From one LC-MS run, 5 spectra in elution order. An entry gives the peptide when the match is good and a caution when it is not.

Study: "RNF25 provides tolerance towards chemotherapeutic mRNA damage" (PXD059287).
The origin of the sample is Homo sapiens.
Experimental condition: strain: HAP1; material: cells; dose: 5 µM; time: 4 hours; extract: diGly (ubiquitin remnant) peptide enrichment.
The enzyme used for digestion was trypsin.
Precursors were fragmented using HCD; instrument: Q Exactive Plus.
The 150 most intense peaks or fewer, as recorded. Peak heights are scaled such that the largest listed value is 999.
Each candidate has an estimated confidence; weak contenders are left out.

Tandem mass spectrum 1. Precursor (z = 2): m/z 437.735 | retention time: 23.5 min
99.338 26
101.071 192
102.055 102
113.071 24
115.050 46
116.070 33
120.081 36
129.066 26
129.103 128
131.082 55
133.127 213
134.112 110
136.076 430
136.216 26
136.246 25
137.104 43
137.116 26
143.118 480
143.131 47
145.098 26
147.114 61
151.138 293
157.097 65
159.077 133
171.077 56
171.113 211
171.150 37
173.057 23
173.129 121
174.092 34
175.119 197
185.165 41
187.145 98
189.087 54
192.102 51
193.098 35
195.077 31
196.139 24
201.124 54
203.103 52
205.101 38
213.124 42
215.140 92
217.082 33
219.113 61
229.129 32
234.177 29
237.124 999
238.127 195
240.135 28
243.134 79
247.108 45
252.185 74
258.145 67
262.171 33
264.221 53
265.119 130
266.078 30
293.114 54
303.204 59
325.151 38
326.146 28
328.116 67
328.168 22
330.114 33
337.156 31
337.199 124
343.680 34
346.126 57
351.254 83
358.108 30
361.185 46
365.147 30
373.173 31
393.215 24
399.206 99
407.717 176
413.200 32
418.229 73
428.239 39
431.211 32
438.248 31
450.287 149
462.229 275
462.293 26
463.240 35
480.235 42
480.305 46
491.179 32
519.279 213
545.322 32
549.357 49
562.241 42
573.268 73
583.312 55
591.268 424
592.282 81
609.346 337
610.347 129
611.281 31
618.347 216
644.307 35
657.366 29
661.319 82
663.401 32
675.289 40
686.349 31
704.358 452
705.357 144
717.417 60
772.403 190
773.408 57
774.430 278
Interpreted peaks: 175.119 is y1; 361.185 is y3; 462.229 is y4; 591.268 is y5; 704.358 is y6; 171.113 is b2; 573.268 is y5-H2O; 686.349 is y6-H2O; 343.680 is y6-H2O(2+); 393.215 is y7-H2O(2+); 143.118 is a2; 102.055 is immonium E; 705.357 is y6 M+1
Shortlist:
#1 AVIETADR | fair, 75%
#2 anything else | speculative, 25%

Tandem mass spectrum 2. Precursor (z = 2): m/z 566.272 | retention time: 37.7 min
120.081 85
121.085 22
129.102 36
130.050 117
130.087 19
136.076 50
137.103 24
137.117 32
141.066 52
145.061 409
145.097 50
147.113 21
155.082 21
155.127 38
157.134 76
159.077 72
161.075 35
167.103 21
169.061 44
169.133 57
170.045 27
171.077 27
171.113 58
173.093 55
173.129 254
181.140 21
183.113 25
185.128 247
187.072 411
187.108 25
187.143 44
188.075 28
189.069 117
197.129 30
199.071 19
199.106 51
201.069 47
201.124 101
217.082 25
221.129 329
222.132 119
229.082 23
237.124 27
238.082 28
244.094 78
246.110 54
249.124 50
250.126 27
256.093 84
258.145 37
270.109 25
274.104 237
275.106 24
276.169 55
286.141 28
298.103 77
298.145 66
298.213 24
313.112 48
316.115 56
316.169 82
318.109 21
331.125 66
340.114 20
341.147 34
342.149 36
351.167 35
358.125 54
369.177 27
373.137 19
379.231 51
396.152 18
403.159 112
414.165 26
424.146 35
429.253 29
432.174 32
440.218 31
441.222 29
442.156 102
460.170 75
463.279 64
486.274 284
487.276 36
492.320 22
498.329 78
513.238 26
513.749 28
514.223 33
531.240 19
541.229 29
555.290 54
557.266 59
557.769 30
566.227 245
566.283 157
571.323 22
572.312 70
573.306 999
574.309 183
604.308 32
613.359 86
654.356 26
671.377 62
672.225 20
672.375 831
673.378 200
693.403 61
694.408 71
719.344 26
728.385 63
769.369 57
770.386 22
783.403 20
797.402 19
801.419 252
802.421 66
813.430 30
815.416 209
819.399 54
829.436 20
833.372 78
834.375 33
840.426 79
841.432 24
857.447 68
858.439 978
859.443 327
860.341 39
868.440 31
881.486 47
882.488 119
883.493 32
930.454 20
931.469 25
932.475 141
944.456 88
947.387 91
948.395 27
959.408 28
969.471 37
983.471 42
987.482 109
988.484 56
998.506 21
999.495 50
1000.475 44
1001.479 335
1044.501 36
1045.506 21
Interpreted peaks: -
Shortlist: not identified

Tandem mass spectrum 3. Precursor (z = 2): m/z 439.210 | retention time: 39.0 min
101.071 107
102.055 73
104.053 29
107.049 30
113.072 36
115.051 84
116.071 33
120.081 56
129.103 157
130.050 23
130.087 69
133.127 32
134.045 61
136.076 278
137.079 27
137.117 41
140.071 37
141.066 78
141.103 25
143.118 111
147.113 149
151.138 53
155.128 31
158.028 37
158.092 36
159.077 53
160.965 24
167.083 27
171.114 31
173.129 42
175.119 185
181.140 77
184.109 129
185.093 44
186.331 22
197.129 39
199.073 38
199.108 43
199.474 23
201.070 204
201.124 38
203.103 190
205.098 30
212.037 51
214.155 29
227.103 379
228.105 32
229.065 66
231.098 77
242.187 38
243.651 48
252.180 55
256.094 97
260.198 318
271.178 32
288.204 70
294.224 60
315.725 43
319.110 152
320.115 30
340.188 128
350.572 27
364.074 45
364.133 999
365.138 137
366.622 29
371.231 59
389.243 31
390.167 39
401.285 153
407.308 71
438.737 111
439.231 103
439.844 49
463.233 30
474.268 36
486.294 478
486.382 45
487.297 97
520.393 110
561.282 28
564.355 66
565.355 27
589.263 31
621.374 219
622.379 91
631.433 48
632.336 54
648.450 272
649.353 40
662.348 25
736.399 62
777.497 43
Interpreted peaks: -
Shortlist: none found

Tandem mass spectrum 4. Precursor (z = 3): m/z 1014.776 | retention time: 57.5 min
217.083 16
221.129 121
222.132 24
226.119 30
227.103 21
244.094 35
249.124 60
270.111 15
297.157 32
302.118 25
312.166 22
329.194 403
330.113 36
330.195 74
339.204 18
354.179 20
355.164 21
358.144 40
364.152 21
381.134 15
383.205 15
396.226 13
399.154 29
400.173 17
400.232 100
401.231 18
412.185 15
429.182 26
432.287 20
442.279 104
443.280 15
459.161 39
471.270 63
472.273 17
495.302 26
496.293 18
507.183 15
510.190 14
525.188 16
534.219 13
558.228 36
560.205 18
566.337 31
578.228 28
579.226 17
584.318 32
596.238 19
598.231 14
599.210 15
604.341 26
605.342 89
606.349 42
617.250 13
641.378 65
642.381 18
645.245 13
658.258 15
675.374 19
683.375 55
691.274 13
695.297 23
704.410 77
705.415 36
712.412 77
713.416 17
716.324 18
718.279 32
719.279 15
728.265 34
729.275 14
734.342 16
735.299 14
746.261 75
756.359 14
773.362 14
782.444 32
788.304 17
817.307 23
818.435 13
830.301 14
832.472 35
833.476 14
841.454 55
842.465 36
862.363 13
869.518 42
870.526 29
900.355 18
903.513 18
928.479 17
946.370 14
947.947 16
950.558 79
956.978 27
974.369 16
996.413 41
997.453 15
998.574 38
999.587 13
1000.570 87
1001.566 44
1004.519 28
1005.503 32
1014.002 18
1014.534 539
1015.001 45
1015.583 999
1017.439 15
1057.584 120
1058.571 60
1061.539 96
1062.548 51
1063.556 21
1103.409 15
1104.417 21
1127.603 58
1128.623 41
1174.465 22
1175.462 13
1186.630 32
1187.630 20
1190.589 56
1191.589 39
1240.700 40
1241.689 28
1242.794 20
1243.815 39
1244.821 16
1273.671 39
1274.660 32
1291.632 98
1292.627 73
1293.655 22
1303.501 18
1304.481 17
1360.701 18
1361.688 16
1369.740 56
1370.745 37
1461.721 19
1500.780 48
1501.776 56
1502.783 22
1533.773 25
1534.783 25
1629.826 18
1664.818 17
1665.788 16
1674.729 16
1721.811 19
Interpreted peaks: -
Shortlist: no reliable match

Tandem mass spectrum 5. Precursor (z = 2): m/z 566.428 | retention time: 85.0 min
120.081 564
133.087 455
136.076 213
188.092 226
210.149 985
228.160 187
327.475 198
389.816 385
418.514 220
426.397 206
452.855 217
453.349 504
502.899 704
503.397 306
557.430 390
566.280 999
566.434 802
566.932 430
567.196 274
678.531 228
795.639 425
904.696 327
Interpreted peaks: -
Shortlist: unknown